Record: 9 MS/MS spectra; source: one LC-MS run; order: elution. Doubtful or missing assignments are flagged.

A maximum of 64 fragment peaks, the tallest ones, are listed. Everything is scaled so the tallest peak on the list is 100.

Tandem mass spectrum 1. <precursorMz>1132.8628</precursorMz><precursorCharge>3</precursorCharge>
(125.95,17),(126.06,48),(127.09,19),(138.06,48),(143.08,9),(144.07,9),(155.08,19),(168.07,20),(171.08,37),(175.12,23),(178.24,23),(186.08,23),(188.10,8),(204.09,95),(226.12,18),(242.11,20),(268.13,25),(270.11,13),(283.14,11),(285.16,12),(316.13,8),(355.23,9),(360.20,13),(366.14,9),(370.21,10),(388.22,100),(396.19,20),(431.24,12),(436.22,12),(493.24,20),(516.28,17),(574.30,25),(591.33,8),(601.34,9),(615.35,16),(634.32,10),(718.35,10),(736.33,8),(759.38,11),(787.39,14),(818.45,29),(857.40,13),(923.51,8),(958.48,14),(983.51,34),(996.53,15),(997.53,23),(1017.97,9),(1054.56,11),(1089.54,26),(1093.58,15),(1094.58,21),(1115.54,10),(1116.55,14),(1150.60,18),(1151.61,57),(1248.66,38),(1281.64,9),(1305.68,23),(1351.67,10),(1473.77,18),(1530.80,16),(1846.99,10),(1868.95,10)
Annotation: none made
Peptide: none found

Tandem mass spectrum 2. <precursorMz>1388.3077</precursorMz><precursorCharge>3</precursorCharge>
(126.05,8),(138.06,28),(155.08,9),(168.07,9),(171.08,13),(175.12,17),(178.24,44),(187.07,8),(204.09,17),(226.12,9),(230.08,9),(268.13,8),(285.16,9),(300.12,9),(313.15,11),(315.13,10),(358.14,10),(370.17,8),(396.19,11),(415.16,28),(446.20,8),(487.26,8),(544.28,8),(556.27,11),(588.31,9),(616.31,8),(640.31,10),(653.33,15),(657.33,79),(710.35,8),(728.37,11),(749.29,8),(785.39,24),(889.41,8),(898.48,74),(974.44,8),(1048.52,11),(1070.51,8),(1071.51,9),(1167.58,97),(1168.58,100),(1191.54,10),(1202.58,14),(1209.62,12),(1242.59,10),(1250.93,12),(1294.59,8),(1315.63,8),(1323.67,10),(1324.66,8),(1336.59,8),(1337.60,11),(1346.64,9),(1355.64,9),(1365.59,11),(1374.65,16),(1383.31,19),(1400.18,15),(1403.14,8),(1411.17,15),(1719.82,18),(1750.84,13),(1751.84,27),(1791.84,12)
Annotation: none made
Peptide: no confident match

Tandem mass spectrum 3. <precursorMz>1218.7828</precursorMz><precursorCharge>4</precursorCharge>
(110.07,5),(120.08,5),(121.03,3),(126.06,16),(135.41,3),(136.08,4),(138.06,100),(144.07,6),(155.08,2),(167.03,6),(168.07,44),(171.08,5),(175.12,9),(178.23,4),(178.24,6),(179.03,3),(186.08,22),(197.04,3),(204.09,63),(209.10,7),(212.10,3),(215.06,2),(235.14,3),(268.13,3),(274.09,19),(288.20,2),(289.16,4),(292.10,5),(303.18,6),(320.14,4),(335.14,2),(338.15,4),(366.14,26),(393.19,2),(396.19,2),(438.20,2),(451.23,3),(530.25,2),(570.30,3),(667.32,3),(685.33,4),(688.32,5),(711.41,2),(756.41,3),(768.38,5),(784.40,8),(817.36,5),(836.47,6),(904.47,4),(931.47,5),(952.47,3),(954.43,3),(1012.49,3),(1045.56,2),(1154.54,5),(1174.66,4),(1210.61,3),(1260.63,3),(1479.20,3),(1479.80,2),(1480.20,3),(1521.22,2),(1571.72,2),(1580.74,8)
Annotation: 175.12 is y1, 393.19 is y3, 530.25 is y4, 688.32 is y6, 817.36 is y7, 954.43 is y8, 1154.54 is y10, 209.10 is b2, 338.15 is b3, 451.23 is b4, 685.33 is b6, 784.40 is b7, 931.47 is b8, 1260.63 is b11, 320.14 is b3-H2O, 667.32 is b6-H2O, 756.41 is a7, 138.06 is oxonium HexNAc fragment, 144.07 is oxonium HexNAc fragment, 168.07 is oxonium HexNAc-2H2O, 186.08 is oxonium HexNAc-H2O, 204.09 is oxonium HexNAc, 366.14 is oxonium HexHexNAc, 1479.20 is Y0 2+, 1580.74 is Y1 2+, 110.07 is immonium H, 120.08 is immonium F
Peptide: HAELSFVFLTDGVTGNDSLHESAHSMR plus an N-glycan near 1915 Da; its composition is open
Conf.: good, 90%

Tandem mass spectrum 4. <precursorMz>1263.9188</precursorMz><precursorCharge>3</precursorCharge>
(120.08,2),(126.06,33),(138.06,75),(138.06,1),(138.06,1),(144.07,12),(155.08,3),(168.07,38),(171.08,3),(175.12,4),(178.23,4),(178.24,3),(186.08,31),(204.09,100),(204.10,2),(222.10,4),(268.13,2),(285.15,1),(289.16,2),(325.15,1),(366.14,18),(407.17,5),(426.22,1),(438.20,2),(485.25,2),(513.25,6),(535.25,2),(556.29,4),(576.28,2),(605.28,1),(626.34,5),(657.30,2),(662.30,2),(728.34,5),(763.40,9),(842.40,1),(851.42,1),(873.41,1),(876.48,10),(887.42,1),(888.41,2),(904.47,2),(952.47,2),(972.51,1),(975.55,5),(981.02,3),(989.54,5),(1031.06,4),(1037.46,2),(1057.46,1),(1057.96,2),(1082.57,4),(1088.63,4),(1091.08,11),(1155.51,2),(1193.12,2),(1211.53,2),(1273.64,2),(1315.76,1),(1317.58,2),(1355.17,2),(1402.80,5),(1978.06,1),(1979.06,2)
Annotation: 175.12 is y1, 289.16 is y2, 426.22 is y3, 513.25 is y4, 626.34 is y5, 763.40 is y6, 876.48 is y7, 975.55 is y8, 1088.63 is y9, 1315.76 is y11, 1402.80 is y12, 576.28 is b5, 873.41 is b8-NH3, 138.06 is oxonium HexNAc fragment, 144.07 is oxonium HexNAc fragment, 168.07 is oxonium HexNAc-2H2O, 186.08 is oxonium HexNAc-H2O, 204.09 is oxonium HexNAc, 366.14 is oxonium HexHexNAc, 989.54 is Y0 2+, 1091.08 is Y1 2+, 1273.64 is Y3 2+, 1978.06 is Y0, 120.08 is immonium F, 1979.06 is Y0 iso1
Peptide: NSFNISNLLVLHLSHNR plus an N-glycan near 1810 Da; its composition is open, taking the precursor as the M+2 isotope peak
Conf.: good, 90%

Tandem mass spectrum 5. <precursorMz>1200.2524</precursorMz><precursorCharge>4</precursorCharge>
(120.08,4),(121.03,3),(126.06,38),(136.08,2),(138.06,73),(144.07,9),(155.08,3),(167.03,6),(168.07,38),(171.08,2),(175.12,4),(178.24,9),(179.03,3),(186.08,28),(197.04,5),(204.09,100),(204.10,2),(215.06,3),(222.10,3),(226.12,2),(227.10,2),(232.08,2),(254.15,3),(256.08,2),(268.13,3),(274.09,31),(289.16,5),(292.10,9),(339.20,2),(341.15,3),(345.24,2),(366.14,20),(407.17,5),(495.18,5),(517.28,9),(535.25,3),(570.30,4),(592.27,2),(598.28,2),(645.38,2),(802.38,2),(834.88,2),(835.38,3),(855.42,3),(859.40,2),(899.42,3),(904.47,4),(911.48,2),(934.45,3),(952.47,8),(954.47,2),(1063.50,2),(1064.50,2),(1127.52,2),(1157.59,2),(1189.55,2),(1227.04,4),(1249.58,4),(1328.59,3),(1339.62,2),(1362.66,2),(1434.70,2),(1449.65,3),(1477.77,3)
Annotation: none made
Peptide: no peptide assigned

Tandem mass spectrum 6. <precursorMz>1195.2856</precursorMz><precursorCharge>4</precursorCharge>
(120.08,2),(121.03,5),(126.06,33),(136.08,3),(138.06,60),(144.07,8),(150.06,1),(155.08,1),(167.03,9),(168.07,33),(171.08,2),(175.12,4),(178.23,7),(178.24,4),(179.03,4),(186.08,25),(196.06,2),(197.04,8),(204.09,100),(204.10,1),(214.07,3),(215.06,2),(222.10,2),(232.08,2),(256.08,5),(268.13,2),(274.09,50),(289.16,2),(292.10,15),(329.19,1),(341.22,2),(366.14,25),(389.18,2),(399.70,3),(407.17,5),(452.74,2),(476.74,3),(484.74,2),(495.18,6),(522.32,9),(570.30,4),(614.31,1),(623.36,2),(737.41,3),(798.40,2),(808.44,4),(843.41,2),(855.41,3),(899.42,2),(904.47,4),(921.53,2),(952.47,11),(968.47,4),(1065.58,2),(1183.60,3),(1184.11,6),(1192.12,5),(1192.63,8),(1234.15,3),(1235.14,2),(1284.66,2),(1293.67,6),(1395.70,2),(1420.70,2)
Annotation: 175.12 is y1, 522.32 is y4, 623.36 is y5, 737.41 is y6, 808.44 is y7, 921.53 is y8, 1065.58 is y10, 138.06 is oxonium HexNAc fragment, 144.07 is oxonium HexNAc fragment, 168.07 is oxonium HexNAc-2H2O, 186.08 is oxonium HexNAc-H2O, 204.09 is oxonium HexNAc, 366.14 is oxonium HexHexNAc, 1192.12 is Y0 2+, 1293.67 is Y1 2+, 120.08 is immonium F, 1192.63 is Y0 2+ iso1
Peptide: LGLSFNSISAVDNGSLANTPHLR with an N-glycan of about 2394 Da, composition not settled, taking the precursor as the M+1 isotope peak
Conf.: good, 90%

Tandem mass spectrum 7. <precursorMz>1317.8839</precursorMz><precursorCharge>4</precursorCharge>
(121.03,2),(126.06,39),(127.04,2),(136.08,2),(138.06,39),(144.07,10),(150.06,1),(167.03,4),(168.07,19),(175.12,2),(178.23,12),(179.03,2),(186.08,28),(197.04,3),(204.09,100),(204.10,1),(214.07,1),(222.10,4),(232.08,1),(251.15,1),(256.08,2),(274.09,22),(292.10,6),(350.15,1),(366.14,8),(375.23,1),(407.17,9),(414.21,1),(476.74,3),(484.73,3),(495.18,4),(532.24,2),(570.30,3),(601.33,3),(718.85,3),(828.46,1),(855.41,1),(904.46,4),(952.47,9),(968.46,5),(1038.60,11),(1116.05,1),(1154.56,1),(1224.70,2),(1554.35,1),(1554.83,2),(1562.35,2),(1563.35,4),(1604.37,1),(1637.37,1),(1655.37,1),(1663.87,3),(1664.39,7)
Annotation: none made
Peptide: no peptide assigned

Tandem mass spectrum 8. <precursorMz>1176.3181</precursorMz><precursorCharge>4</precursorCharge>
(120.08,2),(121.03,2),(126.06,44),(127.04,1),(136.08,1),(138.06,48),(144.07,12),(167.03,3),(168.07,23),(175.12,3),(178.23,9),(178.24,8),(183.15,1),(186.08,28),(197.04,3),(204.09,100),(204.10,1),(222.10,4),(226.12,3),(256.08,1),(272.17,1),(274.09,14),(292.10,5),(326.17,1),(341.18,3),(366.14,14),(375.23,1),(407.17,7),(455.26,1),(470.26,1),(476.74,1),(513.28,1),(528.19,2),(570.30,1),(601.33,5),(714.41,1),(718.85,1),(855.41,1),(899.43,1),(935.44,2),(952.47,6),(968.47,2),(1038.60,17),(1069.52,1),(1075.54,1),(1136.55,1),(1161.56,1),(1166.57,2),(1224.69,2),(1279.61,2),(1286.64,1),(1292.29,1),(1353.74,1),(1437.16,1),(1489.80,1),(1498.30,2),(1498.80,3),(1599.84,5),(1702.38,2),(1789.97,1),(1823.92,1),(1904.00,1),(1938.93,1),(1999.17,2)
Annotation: 175.12 is y1, 375.23 is y3, 601.33 is y5, 714.41 is y6, 1038.60 is y9, 1224.69 is y11, 1353.74 is y12, 1904.00 is y17, 455.26 is b4, 138.06 is oxonium HexNAc fragment, 144.07 is oxonium HexNAc fragment, 168.07 is oxonium HexNAc-2H2O, 186.08 is oxonium HexNAc-H2O, 204.09 is oxonium HexNAc, 366.14 is oxonium HexHexNAc, 528.19 is oxonium Hex2HexNAc, 1498.30 is Y0 2+, 1599.84 is Y1 2+, 120.08 is immonium F, 136.08 is immonium Y, 1498.80 is Y0 2+ iso1
Peptide: LNNLTFLYLDHNALESVPLNLPESLR, glycosylated (about 1705 Da of glycan, composition uncertain), taking the precursor as the M+2 isotope peak
Conf.: good, 90%

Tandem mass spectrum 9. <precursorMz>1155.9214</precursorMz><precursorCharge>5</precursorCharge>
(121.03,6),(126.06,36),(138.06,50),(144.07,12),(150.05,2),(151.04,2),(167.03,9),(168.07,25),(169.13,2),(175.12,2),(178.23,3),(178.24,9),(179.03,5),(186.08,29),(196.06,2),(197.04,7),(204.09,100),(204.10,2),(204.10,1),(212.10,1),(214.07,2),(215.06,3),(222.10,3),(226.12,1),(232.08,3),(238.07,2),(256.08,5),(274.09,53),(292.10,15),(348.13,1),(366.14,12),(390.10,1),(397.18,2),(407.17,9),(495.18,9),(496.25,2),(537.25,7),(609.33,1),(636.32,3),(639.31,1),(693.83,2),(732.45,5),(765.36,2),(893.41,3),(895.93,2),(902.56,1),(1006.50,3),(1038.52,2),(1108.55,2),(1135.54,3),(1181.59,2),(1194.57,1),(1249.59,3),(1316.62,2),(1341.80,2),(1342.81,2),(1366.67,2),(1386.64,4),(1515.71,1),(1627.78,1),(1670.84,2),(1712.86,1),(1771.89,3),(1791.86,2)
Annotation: none made
Peptide: unknown

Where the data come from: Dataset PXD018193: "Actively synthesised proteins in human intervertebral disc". The biological source of the sample is Homo sapiens. The sample: material: annulus fibrosus; clinical group: adolescent idiopathic scoliosis (young, non-degenerated); treatment: ex vivo explant culture with heavy arginine and lysine in hypoxia (1% oxygen); time: 7 days; medium: arginine- and lysine-free alpha-MEM with 10% dialysed FBS, Arg6 and Lys4. Proteins were subjected to digestion with trypsin. Fragment spectra were generated by HCD and measured on Orbitrap Fusion Lumos.